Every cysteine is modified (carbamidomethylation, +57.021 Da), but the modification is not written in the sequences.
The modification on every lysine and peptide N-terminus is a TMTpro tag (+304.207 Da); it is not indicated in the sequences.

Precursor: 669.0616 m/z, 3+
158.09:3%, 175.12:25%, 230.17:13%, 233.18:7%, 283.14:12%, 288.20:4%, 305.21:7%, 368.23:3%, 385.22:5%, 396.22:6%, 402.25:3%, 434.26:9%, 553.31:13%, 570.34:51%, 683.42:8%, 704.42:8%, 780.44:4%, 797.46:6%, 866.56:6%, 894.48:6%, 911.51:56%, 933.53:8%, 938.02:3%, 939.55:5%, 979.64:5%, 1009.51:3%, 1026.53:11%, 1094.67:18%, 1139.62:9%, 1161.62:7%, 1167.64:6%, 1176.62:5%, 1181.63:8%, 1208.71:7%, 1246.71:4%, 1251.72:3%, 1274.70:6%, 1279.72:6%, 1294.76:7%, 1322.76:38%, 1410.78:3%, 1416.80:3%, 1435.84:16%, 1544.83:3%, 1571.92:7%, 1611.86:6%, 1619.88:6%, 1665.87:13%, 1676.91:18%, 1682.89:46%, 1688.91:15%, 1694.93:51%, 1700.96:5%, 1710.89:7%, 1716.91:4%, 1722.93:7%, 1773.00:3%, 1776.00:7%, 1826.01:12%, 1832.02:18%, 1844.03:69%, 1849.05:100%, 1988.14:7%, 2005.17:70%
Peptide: EKLDNNIPANLR
Confidence: very strong
Modifications: only the fixed ones | Elemental formula: C75[13C]14H151N21[15N]4O26 | Calculated mass: 2004.1613 Da | Error: +0.8 ppm | Bonds covered: 10 of 11 | From protein: Fibrinogen beta chain (FGB, A0A9F2RBZ6) | Residues whose order the peaks leave open: P8-A9
Labelled peaks: 158.09 (y1-NH3); 175.12 (y1); 283.14 (internal PAN); 288.20 (y2); 305.21 (cleaved tag); 385.22 (y3-NH3); 396.22 (internal NIPA); 402.25 (y3); 434.26 (b1); 553.31 (y5-NH3); 570.34 (y5); 683.42 (y6); 780.44 (y7-NH3); 797.46 (y7); 866.56 (b2); 894.48 (y8-NH3); 911.51 (y8); 979.64 (b3); 1009.51 (y9-NH3); 1026.53 (y9); 1094.67 (b4); 1139.62 (y10); 1208.71 (b5); 1294.76 (a6); 1322.76 (b6); 1435.84 (b7); 1571.92 (y11); 1700.96 (b10-NH3); 2005.17 (p)

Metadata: The sample was sourced from Python bivittatus. Recorded for this sample: material: heart ventricle tissue; mixed: pooled feeding timepoints (TMT multiplex). The proteins had been digested by trypsin. Data were collected on Q Exactive HF-X. Processing: isotope clusters collapsed and converted to charge 1; other peaks left as measured.